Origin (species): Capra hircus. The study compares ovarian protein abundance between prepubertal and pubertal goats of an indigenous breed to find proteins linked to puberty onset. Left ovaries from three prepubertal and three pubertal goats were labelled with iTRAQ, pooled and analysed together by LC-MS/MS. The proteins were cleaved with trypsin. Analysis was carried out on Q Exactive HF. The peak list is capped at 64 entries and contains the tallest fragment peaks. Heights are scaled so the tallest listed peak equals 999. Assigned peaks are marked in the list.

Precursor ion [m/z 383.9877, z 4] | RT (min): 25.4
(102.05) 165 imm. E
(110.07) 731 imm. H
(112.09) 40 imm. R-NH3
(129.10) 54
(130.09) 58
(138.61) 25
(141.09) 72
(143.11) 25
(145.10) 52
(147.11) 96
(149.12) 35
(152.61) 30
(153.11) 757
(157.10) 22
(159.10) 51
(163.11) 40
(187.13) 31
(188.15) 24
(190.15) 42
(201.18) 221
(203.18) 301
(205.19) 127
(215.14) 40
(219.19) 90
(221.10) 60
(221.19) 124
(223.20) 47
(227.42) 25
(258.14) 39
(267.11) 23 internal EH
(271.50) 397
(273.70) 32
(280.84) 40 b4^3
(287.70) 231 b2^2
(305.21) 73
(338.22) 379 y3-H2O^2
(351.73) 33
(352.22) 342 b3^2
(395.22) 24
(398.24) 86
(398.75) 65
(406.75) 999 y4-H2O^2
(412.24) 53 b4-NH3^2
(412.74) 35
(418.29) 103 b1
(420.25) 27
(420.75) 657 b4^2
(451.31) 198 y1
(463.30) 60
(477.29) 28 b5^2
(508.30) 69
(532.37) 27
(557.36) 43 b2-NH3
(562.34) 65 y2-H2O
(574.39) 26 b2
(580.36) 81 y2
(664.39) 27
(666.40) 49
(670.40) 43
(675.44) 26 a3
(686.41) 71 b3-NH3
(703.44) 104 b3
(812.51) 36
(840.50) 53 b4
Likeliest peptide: [+304.2054]-IREHLEK[+304.2054] 50%; or [+304.2054]-LREHIEK[+304.2054] 50%
The sequence fits with Ile and with Leu.
Measured neutral mass: 1531.922 Da